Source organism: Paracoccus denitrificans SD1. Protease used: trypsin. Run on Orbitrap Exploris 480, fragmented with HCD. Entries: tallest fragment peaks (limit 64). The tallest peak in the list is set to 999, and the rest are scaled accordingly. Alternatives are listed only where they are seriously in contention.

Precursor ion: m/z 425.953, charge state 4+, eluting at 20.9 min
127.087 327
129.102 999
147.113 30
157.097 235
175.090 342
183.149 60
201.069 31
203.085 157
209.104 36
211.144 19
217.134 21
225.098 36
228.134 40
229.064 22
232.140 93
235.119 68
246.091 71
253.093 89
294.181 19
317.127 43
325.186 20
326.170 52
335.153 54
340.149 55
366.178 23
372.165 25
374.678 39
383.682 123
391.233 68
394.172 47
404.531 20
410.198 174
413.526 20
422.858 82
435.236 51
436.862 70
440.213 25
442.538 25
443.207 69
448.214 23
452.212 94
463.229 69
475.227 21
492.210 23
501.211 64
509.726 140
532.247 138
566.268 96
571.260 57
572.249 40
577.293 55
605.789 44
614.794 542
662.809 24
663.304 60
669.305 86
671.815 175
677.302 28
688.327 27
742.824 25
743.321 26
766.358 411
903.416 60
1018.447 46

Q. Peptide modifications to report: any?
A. Nope.

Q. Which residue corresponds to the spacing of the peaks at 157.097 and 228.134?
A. Gap 71.037: alanine (A), residue mass 71.037.

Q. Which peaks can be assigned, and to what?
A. 129.102 a2+, 614.794 y12++, 766.358 y8+, 175.090 int. AM-CO, 157.097 b2+, 671.815 y13++, 410.198 y12+++, 203.085 int. AM, 509.726 y10++, 532.247 y6+, 383.682 y8++, 566.268 y11++, 452.212 y9++, 232.140 y2+, 253.093 int. DH, 669.305 y7+, 246.091 int. MN, 463.229 int. PIDH, 443.207 y9-H2O++, 235.119 int. HP, 501.211 y10-NH3++, 183.149 int. PI-CO, 663.304 y13-NH3++, 903.416 y9+, 340.149 y10+++, 335.153 y7++, 326.170 int. PID, 1018.447 y10+, 605.789 y12-H2O++, 317.127 int. AMN, 228.134 b3+, 374.678 y8-H2O++, 225.098 int. DH-CO, 440.213 int. NPID, 662.809 y13-H2O++, 366.178 int. IDH, 448.214 y13+++, 475.227 y5+, 325.186 int. NPI, 211.144 int. PI

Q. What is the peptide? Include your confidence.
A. GVAMNPIDHPHGGGEGR
Reliability: almost certain